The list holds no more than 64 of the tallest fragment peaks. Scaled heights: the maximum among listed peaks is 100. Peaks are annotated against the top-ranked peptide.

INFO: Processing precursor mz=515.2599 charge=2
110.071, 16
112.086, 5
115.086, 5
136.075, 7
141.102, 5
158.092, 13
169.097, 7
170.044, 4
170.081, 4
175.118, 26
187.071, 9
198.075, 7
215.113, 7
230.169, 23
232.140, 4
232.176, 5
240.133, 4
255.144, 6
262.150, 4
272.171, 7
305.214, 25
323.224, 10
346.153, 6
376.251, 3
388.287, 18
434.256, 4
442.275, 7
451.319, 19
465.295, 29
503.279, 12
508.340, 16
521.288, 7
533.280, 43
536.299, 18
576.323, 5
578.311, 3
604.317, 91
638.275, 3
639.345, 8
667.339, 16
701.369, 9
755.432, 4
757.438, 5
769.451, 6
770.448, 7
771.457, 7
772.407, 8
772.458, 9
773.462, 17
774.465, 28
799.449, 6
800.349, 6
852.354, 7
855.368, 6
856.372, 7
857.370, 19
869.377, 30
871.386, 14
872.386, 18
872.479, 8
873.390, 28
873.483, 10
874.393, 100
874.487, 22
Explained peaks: 175.118 y1, 305.214 whole tag, 536.299 b3, 667.339 b4, 158.092 y1-NH3, 639.345 a4, 215.113 y2-NH3, 346.153 y3-NH3, 112.086 imm(R-NH3), 232.140 y2, 638.275 y6
Interpretation: [TMTpro]-SGSMMGR
Match probability: 90%
Elemental formula: C34[13C]7H73N11[15N]2O13S2; Theoretical neutral mass: 1028.5068 Da; Precursor error: -1.5 ppm; Explained intensity: 15%; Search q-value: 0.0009; Protein match: Inter-alpha-trypsin inhibitor heavy chain H4 (ITIH4, Q3T052); Location: 283-289; Species: Bos taurus; Order not shown by the fragments: G2-S3

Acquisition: The sample originates from Mus musculus. Conditions of this sample: material: chondrocytes; extract: total protein (unenriched); fraction: 02. Proteolysis was carried out with trypsin. For these measurements the instrument was Orbitrap Fusion Lumos.